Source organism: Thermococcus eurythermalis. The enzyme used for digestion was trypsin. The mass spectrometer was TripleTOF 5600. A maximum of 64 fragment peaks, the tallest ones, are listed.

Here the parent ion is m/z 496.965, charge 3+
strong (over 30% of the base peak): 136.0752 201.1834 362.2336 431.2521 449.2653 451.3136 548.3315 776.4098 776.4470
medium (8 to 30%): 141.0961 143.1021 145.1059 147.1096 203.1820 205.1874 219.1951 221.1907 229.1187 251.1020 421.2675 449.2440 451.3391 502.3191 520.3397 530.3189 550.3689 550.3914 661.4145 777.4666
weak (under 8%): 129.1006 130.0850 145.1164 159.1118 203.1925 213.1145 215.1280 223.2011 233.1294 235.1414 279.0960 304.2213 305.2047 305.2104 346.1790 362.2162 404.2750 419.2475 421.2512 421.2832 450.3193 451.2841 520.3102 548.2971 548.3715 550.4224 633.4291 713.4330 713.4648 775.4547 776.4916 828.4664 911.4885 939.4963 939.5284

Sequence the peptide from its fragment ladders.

Precursor (3+) at m/z 496.965: neutral mass 1487.873 Da.

y-ion ladder, read starting at the C-terminus, from H2O plus a proton (19.018):
y1 451.3136: +432.2958 = K(+304.21)
y2 550.3914: +99.0778 = V
y3 713.4648: +163.0734 = Y
Final y -> MH+: 775.42 = an unread stretch

Here is the b series, read from the N-terminus and starting from a proton (1.007):
b1 362.2336: +361.2263 = G with the terminal +304.21
b2 449.2653: +87.0317 = S
b3 548.3315: +99.0662 = V
b4 661.4145: +113.0830 = L/I
b5 776.4470: +115.0325 = D
b6 939.4963: +163.0493 = Y
From the last b ion to the whole peptide (MH+, less water): 531.37 = a gap (could be K(+304.21) + V, in either order)

The matching peptide is [iTRAQ8plex]-GSVLDYVK[iTRAQ8plex]; 1487.881 Da is its calculated mass. The ladders do not distinguish L from I.

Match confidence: firm, 99%
Fragment ions: 451.3136 y(1), 550.3914 y(2), 713.4648 y(3), 828.4664 y(4), 362.2336 b(1), 449.2653 b(2), 548.3315 b(3), 661.4145 b(4), 776.4470 b(5), 939.4963 b(6), 431.2521 b(2)-H2O, 530.3189 b(3)-H2O, 421.2675 a(2), 520.3397 a(3), 633.4291 a(4), 229.1187 int(LD), 251.1020 int(DY-CO), 279.0960 int(DY), 136.0752 immonium Y, 305.2104 cleaved tag